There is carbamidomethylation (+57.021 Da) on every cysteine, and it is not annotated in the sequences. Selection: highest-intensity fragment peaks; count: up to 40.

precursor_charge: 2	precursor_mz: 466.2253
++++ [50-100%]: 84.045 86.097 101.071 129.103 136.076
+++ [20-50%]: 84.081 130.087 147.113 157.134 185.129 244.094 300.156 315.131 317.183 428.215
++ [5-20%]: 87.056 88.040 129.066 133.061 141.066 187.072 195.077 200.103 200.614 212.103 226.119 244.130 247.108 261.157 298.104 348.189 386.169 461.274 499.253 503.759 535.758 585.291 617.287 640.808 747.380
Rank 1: QAN[Deamidated]ALGLED - high
Modified residues: deamidation on N3 | Formula: C38H62N10O17 | Theoretical neutral mass: 930.4294 Da | Mass error: +7.1 ppm | Explained intensity: 35% | Bond coverage: 4 of 8 | Precursor neutral mass: 930.436 Da
Peak labels: b2 at 200.103, b3 at 315.131, b4 at 386.169, b5 at 499.253, b3-NH3 at 298.104, a1 at 101.071, internal N[Deamidated]AL at 300.156, Imm-E-H2O at 84.045, Imm-L/I at 86.097, Imm-D at 88.040

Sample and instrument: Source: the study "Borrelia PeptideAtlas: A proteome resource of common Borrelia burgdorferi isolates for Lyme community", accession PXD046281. The origin of the sample is Borreliella burgdorferi. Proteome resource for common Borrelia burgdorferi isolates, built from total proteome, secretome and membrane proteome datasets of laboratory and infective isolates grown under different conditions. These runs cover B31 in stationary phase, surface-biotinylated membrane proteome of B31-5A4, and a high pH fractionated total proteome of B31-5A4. Sample conditions: run type: fraction series; strain: B31-5A4; extract: total proteome, high pH reversed-phase fractionation; fraction: fraction 5.